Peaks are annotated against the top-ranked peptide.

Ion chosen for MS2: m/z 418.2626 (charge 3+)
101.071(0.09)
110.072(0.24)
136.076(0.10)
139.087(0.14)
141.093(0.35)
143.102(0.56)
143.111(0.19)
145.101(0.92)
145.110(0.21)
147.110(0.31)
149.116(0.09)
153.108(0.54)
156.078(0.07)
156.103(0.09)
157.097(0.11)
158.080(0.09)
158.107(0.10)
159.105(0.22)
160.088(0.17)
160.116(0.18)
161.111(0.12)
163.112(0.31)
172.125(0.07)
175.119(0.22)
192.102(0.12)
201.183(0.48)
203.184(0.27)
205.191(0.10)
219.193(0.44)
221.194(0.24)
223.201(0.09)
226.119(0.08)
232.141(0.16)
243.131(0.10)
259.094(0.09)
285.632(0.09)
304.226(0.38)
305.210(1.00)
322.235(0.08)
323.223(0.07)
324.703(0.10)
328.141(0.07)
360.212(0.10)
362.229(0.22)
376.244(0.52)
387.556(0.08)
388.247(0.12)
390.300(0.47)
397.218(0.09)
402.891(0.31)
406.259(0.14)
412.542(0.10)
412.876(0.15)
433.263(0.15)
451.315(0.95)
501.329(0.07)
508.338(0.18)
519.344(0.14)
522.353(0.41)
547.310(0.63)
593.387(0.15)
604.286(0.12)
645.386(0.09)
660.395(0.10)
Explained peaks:
| m/z | ion |
|---|---|
| 451.315 | y1 +K[iTRAQ8plex] |
| 522.353 | y2 +A |
| 593.387 | y3 +A |
| 362.229 | b1 +[iTRAQ8plex]-G |
| 433.263 | b2 +A |
| 547.310 | b3 +N |
| 660.395 | b4 +I |
| 305.210 | cleaved tag |
Likeliest peptide: [iTRAQ8plex]-GANIAAK[iTRAQ8plex]
Match probability: 0.99
Molecular formula: C41[13C]14H97N15[15N]2O15; Theoretical neutral mass: 1251.7760 Da; Precursor mass error: -8.0 ppm; Share of listed intensity explained: 25%; Cleavages seen: 6 of 6; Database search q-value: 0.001; Observed mass: 1251.766 Da

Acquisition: Species: Penaeus vannamei. Sample details: material: hepatopancreas; treatment: white spot syndrome virus infection; time: 12 h post infection. Protease: trypsin. Instrument: Q Exactive HF.